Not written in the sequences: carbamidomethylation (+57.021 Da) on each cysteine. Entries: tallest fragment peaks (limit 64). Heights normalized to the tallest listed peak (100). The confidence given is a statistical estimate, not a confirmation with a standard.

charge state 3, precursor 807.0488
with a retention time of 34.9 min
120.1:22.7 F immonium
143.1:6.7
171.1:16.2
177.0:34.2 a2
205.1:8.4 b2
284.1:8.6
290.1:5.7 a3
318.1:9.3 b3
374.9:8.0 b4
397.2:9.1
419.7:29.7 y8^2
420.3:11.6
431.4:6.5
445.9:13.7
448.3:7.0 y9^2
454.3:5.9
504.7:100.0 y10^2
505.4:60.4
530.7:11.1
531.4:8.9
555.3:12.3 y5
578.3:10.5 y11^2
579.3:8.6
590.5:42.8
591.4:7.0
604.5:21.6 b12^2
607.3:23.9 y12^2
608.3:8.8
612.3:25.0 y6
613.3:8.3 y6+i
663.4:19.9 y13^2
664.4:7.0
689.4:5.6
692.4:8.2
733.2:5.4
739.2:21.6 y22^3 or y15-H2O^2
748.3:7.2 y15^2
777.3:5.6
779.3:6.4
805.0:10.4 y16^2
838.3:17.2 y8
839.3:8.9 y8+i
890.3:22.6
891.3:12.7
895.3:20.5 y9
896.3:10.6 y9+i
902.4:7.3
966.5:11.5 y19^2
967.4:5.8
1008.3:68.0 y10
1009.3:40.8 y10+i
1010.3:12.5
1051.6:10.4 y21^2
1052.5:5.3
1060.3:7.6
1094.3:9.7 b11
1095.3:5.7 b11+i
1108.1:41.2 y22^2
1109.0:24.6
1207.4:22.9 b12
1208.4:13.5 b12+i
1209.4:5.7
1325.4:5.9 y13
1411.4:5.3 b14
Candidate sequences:
* GFP[Oxidation]GLEGHP[Oxidation]GLP[Oxidation]GFP[Oxidation]GPEGPP[Oxidation]GP[Oxidation]R: 35%
* GFP[Oxidation]GLEGHP[Oxidation]GLP[Oxidation]GFP[Oxidation]GPEGP[Oxidation]P[Oxidation]GPR: 35%
Too few site-determining ions to place the modification firmly.

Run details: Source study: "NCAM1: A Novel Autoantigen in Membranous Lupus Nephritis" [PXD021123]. This one is from Homo sapiens. Conditions of this sample: material: frozen kidney biopsy tissue; extract: IgG co-immunoprecipitation (protein G beads). Proteolysis was carried out with trypsin. Data acquired on Orbitrap Fusion Lumos. Fragment masses are of low resolution, good to about 0.5 m/z.